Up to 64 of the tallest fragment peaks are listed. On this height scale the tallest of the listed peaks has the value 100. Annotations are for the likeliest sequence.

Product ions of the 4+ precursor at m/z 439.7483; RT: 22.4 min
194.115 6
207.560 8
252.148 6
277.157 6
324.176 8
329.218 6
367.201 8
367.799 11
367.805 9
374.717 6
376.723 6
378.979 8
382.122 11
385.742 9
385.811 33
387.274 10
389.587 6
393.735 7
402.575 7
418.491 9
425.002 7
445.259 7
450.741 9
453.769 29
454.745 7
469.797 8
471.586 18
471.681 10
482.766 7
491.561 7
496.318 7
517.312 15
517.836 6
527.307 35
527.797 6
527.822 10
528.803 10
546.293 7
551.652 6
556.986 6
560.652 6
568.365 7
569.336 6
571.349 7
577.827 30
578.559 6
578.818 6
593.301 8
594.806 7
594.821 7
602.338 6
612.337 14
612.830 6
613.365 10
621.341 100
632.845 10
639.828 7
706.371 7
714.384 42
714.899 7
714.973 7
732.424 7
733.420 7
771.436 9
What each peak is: y3 = 387.27, y5 = 613.37, y7++ = 453.77, y8++ = 527.31, y9++ = 577.83, y10++ = 621.34, y11++ = 714.38, y13+++ = 556.99, b3 = 329.22, b5 = 602.34, y6-NH3++ = 376.72, y7-NH3++ = 445.26, y10-H2O++ = 612.34, y10-NH3++ = 612.83
First choice: SKLWSTFHRPELVR
ID confidence: very high, 99%
Modifications: none
Chemical formula: C81H126N24O20
Precursor mass error: +3.5 ppm
Matched intensity: 42%
Bonds covered: 8 of 13
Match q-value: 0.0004
Species: Mus musculus
Neutral mass: 1754.964 Da

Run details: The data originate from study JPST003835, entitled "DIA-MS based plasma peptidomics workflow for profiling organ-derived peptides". Sample: Mus musculus. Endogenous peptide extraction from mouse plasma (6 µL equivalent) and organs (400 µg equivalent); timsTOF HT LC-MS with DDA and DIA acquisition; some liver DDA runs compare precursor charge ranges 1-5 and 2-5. Peptides analyzed as is, no protease digest. The instrument used was timsTOF HT.